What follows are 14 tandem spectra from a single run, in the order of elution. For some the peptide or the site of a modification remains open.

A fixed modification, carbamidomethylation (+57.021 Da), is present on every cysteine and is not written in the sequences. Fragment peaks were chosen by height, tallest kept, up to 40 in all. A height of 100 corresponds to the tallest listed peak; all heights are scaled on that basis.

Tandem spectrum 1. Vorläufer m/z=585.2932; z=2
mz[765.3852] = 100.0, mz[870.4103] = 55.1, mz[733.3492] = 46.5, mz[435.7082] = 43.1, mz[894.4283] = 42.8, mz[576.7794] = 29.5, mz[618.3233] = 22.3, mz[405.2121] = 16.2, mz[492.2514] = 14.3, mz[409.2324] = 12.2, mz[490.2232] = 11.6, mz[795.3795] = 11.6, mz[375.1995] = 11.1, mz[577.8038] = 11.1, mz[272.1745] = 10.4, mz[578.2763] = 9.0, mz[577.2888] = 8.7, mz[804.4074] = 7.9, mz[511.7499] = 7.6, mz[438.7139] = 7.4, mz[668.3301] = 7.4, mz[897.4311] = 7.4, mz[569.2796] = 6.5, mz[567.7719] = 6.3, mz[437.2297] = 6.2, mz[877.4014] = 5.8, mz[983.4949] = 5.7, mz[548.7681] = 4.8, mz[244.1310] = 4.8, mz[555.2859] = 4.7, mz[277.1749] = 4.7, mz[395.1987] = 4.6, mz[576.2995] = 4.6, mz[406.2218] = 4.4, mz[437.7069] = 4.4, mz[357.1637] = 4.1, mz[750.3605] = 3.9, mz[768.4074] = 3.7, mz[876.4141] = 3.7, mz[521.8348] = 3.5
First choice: WLHDKDAER
Probability: 98%
Ions assigned:
| m/z | ion |
|---|---|
| 375.1995 | y3 |
| 490.2232 | y4 |
| 618.3233 | y5 |
| 733.3492 | y6 |
| 870.4103 | y7 |
| 435.7082 | y7++ |
| 983.4949 | y8 |
| 492.2514 | y8++ |
| 437.2297 | b3 |
| 795.3795 | b6 |
| 272.1745 | a2 |
| 409.2324 | a3 |
| 576.7794 | parent-NH3++ |
| 244.1310 | internal-DK |

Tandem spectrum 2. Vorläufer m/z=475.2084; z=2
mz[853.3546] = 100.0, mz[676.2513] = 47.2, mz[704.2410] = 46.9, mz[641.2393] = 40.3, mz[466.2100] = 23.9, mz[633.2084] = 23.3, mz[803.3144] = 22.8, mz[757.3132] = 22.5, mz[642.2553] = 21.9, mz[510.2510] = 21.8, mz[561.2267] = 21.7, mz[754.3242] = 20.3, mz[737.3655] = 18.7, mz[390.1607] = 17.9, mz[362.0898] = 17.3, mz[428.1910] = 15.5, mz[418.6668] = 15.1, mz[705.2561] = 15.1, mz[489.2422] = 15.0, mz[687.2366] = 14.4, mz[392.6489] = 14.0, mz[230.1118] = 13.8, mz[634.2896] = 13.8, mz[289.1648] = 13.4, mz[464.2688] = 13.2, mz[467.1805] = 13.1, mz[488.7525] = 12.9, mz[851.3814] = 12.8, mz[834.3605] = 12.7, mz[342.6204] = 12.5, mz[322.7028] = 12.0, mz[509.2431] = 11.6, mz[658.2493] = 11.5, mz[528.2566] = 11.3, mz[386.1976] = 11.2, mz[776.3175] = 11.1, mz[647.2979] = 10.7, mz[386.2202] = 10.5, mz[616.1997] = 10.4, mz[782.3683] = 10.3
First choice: unassigned

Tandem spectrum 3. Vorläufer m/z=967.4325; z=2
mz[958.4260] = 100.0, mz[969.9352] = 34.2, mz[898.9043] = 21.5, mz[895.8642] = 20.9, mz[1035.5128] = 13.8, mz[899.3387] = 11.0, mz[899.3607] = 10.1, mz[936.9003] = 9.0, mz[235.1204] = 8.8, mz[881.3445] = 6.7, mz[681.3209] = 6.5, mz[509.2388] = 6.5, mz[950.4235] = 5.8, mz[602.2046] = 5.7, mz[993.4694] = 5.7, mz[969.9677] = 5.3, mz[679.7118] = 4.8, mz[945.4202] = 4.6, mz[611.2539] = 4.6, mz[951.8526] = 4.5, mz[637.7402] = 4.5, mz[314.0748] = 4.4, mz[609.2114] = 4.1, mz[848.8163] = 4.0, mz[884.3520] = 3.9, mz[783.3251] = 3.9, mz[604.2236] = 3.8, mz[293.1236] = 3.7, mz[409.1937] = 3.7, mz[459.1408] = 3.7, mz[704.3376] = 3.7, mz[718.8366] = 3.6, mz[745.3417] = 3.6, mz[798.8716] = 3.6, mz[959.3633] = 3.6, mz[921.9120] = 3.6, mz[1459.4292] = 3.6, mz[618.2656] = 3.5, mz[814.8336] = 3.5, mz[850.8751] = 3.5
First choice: none found

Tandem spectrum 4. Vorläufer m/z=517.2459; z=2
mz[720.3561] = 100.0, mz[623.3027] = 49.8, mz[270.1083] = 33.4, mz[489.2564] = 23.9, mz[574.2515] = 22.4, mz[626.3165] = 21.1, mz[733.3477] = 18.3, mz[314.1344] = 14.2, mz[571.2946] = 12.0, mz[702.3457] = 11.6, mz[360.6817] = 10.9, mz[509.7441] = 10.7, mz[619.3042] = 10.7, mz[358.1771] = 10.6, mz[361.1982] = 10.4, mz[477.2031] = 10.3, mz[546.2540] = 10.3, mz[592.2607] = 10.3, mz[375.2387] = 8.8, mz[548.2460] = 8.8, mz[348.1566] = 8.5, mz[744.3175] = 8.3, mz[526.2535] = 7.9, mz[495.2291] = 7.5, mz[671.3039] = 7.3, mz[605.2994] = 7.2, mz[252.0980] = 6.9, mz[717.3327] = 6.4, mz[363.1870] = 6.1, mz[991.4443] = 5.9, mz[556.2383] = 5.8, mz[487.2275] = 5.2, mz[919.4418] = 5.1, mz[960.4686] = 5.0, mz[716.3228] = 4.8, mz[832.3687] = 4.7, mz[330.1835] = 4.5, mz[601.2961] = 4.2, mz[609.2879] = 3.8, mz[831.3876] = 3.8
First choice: not identified

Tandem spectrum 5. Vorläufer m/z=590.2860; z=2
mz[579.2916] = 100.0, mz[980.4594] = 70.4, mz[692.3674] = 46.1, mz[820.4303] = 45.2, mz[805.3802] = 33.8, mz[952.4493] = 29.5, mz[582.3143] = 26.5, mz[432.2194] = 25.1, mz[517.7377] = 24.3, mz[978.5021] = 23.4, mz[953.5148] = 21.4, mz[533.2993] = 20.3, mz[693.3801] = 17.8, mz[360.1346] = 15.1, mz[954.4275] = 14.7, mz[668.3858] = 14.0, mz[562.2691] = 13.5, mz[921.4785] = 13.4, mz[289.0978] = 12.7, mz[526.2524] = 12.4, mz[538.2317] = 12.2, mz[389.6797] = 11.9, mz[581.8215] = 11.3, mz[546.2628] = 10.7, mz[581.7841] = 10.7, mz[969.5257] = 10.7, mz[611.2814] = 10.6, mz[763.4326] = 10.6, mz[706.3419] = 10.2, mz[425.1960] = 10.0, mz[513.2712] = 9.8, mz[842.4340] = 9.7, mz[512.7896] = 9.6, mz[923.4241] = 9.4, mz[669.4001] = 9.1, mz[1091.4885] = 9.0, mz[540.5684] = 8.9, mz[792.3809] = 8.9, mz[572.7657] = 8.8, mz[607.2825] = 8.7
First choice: AQCQLFEQR
Probability: 95%
Ions assigned:
| m/z | ion |
|---|---|
| 432.2194 | y3 |
| 579.2916 | y4 |
| 692.3674 | y5 |
| 820.4303 | y6 |
| 980.4594 | y7 |
| 360.1346 | b3 |
| 562.2691 | y4-NH3 |
| 1091.4885 | y8-NH3 |
| 289.0978 | internal-QC |

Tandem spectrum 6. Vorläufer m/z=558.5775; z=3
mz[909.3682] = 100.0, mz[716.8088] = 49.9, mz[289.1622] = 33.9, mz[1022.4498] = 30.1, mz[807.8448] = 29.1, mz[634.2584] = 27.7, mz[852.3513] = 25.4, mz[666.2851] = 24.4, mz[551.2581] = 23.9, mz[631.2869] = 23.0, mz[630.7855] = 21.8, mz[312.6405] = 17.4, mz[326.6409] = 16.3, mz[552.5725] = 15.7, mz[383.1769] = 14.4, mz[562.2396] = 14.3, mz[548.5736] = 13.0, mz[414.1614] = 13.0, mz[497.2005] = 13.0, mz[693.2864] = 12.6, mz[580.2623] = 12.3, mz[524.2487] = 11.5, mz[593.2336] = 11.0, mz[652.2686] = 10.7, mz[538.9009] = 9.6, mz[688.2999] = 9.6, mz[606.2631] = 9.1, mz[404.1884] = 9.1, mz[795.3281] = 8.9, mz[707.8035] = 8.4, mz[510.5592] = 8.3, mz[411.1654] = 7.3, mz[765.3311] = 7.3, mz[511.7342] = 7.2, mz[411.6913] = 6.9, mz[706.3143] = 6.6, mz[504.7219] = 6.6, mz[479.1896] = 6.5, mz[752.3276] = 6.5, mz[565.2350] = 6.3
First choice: CIGFSSLCATDEGTR
Probability: 30%
Ions assigned:
| m/z | ion |
|---|---|
| 909.3682 | y8 |
| 1022.4498 | y9 |
| 511.7342 | y9++ |
| 565.2350 | b5 |
| 652.2686 | b6 |
| 634.2584 | b6-H2O |
| 552.5725 | parent-H2O+++ |

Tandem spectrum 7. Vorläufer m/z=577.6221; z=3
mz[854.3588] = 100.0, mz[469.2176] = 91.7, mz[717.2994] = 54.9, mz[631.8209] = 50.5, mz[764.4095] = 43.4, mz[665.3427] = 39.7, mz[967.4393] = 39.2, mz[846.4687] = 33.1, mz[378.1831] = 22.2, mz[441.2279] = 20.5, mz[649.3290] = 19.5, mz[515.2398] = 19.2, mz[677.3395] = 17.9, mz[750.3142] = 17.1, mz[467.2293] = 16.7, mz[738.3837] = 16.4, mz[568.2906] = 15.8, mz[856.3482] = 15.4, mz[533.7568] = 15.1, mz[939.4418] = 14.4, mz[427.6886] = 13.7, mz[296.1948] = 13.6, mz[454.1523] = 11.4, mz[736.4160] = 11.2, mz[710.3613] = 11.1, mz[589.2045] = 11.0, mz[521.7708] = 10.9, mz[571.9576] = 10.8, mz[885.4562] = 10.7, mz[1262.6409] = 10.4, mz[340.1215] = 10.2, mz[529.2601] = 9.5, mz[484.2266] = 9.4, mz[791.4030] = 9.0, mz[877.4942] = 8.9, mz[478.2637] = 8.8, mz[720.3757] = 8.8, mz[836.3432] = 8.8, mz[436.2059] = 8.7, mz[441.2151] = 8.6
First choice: FGFCDLNIVELFEK
Probability: 60%
Ions assigned:
| m/z | ion |
|---|---|
| 665.3427 | y5 |
| 764.4095 | y6 |
| 877.4942 | y7 |
| 967.4393 | b8 |
| 836.3432 | b7-H2O |

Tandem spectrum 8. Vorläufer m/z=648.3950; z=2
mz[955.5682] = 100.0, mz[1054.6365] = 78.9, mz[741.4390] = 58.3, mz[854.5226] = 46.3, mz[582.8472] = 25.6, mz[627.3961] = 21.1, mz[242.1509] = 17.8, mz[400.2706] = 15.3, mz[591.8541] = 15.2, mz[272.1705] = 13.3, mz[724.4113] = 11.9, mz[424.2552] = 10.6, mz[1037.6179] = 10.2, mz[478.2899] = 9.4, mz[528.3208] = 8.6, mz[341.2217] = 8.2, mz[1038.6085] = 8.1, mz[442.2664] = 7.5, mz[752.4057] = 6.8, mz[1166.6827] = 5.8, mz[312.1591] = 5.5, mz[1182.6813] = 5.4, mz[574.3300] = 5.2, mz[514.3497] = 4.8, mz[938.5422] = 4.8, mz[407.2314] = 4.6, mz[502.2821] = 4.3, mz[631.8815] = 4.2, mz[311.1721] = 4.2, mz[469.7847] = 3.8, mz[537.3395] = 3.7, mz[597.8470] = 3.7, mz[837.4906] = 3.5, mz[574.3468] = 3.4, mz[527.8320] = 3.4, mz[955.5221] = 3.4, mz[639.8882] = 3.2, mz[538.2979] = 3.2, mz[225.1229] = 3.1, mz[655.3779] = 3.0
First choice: no peptide assigned

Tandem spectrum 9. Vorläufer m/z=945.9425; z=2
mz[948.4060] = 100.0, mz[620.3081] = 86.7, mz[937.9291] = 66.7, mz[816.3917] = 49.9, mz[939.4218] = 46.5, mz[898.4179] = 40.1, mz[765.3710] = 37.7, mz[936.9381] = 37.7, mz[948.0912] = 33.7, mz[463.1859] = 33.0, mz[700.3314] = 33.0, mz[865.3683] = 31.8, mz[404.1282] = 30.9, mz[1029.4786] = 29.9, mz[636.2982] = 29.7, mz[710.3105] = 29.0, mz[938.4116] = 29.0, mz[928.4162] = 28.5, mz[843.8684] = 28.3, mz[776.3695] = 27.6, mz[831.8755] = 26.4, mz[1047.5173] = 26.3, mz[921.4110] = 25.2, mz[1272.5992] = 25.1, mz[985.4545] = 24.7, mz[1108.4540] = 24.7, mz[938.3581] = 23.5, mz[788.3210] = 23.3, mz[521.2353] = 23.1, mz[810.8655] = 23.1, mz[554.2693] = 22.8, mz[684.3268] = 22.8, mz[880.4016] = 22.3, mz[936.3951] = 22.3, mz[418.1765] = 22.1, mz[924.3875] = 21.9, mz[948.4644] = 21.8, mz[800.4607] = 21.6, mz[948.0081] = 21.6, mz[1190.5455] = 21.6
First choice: unidentified

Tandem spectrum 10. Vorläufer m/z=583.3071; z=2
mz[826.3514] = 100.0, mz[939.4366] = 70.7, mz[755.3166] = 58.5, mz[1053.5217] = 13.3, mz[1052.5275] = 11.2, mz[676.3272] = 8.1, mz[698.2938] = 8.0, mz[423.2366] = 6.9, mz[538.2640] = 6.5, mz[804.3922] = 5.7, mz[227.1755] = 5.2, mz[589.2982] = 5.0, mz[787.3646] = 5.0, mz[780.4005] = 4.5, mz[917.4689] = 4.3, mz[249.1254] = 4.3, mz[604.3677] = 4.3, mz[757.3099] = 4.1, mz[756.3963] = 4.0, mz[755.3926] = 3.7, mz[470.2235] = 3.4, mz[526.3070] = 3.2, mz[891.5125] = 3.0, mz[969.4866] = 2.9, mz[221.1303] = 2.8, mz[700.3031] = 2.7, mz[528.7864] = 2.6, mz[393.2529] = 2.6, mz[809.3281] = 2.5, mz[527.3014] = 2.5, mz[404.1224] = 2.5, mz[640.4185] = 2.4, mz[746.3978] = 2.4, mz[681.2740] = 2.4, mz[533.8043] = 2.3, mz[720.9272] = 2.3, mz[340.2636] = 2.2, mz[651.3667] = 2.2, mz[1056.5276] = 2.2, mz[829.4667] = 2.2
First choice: LIIADMGNYR
Probability: 85%
Ions assigned:
| m/z | ion |
|---|---|
| 755.3166 | y6 |
| 826.3514 | y7 |
| 939.4366 | y8 |
| 470.2235 | y8++ |
| 1052.5275 | y9 |
| 227.1755 | b2 |
| 340.2636 | b3 |
| 809.3281 | y7-NH3 |
| 1053.5217 | y9 13C |

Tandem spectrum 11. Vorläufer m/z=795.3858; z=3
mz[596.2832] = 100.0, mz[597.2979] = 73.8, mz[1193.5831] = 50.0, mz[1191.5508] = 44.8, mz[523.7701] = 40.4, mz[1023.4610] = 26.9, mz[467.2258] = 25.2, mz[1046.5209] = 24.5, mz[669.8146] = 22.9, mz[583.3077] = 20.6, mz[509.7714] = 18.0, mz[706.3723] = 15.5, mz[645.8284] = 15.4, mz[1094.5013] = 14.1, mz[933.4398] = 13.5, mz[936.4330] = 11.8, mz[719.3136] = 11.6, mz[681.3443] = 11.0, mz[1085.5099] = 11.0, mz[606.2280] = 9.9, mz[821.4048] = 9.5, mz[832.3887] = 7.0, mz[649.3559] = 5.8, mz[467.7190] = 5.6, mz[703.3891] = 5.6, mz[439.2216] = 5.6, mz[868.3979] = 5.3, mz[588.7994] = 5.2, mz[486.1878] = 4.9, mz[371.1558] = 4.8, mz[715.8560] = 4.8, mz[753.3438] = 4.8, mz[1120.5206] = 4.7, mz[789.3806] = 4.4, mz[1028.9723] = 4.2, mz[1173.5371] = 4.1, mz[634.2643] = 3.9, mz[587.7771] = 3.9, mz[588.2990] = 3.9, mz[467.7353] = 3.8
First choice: YKDGDTWLDPFLHSANWYR
Probability: 40%
Ions assigned:
| m/z | ion |
|---|---|
| 933.4398 | y7 |
| 467.2258 | y7++ |
| 1046.5209 | y8 |
| 523.7701 | y8++ |
| 1193.5831 | y9 |
| 597.2979 | y9++ |
| 645.8284 | y10++ |
| 1094.5013 | b9 |
| 1191.5508 | b10 |
| 596.2832 | b10++ |
| 669.8146 | b11++ |
| 588.2990 | y9-H2O++ |
| 588.7994 | y9-NH3++ |
| 1173.5371 | b10-H2O |
| 789.3806 | parent-H2O+++ |

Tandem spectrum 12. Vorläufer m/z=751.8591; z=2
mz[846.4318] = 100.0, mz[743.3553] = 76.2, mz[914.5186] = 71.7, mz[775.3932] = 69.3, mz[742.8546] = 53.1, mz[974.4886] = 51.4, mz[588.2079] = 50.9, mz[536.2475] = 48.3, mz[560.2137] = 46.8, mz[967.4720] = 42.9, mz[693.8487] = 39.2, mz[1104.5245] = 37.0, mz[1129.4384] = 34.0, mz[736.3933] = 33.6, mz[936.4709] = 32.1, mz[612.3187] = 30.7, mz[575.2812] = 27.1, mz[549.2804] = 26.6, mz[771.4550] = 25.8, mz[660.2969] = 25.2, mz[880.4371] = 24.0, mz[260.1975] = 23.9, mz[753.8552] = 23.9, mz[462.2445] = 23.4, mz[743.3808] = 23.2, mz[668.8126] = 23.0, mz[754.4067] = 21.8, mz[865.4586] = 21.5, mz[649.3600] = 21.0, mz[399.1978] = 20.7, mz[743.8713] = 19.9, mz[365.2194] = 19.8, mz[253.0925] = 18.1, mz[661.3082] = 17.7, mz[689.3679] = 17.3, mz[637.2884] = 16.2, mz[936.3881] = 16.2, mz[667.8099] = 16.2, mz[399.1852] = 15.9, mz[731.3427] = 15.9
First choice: none found

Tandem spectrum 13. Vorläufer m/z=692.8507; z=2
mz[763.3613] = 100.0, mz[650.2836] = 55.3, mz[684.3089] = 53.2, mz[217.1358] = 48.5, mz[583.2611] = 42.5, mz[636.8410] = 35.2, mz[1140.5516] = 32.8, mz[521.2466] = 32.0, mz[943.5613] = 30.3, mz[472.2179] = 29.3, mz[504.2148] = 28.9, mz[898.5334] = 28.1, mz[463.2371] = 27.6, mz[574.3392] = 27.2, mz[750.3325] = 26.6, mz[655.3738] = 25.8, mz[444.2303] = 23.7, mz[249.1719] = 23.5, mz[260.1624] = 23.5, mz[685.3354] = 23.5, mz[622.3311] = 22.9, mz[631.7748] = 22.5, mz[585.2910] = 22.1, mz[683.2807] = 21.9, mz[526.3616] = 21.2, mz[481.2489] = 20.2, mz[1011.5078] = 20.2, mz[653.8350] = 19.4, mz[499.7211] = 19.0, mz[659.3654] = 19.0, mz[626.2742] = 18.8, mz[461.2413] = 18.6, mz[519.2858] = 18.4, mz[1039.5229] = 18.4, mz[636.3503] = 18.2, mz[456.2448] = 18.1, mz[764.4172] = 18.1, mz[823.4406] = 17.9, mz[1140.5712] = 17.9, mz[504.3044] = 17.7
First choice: MITYLIEMENK
Probability: 80%
Ions assigned:
| m/z | ion |
|---|---|
| 521.2466 | y4 |
| 650.2836 | y5 |
| 763.3613 | y6 |
| 1039.5229 | y8 |
| 1140.5516 | y9 |
| 622.3311 | b5 |
| 504.2148 | y4-NH3 |
| 217.1358 | a2 |
| 519.2858 | internal-YLIE |

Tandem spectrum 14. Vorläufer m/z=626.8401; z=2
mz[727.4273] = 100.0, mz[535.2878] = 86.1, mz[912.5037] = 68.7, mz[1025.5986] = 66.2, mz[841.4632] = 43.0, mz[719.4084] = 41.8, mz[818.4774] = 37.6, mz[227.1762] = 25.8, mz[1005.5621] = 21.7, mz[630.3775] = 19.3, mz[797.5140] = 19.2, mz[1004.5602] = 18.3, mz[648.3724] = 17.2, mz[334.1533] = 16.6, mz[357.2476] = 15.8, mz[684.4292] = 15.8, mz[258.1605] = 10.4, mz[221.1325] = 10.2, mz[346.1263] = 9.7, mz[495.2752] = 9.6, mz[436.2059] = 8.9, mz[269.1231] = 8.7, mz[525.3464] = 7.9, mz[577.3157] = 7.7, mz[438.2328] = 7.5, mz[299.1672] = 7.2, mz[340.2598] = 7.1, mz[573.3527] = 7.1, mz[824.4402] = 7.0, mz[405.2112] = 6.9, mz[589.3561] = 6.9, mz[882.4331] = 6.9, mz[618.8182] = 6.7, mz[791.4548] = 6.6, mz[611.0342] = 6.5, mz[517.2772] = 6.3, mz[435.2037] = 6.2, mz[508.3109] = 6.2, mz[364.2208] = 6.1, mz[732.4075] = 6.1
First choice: TFWVALPGYAK
Probability: 98%
Ions assigned:
| m/z | ion |
|---|---|
| 438.2328 | y4 |
| 535.2878 | y5 |
| 648.3724 | y6 |
| 719.4084 | y7 |
| 818.4774 | y8 |
| 1004.5602 | y9 |
| 435.2037 | b3 |
| 1005.5621 | y9 13C |

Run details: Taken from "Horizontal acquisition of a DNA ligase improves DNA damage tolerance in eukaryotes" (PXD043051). Origin (species): Adineta vaga. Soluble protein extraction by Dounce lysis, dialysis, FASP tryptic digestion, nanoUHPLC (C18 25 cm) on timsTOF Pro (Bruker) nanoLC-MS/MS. Sample details: material: whole animal soluble protein extract. Proteins were proteolysed with trypsin. What were the spectra measured on? timsTOF Pro.